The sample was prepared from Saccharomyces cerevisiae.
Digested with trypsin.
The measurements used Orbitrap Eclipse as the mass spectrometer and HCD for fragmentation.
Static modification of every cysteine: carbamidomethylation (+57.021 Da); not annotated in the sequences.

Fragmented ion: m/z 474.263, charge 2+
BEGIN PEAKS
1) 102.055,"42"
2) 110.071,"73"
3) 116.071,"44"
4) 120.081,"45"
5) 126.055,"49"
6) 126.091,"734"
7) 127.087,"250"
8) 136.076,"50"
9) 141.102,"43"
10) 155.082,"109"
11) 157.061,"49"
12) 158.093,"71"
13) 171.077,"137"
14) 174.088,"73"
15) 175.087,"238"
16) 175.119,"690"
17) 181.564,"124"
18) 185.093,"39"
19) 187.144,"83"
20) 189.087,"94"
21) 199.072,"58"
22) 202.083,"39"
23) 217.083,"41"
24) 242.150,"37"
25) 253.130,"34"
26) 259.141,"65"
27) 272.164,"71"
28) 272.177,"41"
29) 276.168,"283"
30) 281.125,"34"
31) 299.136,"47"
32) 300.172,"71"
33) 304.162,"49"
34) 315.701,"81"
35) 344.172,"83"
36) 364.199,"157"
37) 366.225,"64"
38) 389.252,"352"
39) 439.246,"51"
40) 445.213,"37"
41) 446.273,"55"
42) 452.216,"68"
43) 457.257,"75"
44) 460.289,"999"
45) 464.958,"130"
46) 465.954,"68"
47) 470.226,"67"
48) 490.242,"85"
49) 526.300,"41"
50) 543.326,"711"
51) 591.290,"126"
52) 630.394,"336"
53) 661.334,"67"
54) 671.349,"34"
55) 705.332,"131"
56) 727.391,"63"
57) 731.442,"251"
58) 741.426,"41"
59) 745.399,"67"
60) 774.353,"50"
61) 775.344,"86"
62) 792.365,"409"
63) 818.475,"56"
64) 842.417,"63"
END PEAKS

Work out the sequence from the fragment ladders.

Precursor: m/z 474.263; charge: 2+; neutral mass: 946.511 Da.

We read the y series from the C-terminus, starting from water plus a proton (19.018):
y1 175.119: +156.101 = R
y2 276.168: +101.049 = T
y3 389.252: +113.084 = L/I
y4 460.289: +71.037 = A
y 630.394: +170.105 = tentatively A + V, or G + L/I, order unknown
y 731.442: +101.048 = T
y 818.475: +87.033 = S
Going from the last y ion to the whole peptide (MH+): 129.04 = E

Putting the steps together: EST[gap 170.105]ALTR. This is not a full sequence. I and L are not distinguished.

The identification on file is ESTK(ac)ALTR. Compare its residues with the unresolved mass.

Gap 170.105 -> K(ac) (170.106)
Total: 946.508 Da calculated, 946.511 Da from the precursor.

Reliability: 99%
Fragment ions: a1 (102.055), imm. K(ac)-NH3 (126.091), y1-NH3 (158.093), y1 (175.119), a2 (189.087), b2-H2O (199.072), b2 (217.083), int(K(ac)A) (242.150), y2-NH3 (259.141), y2 (276.168), y5++ (315.701), y6++ (366.225), y3 (389.252), y4 (460.289), b4-H2O (470.226), y5 (630.394), y6 (731.442), y7 (818.475)
Another precursor seems to contribute: GPSNTWER (2+, m/z 473.72): b2 (155.082), y2 (304.162), y3 (490.242), y4 (591.290), y5 (705.332), y6 (792.365)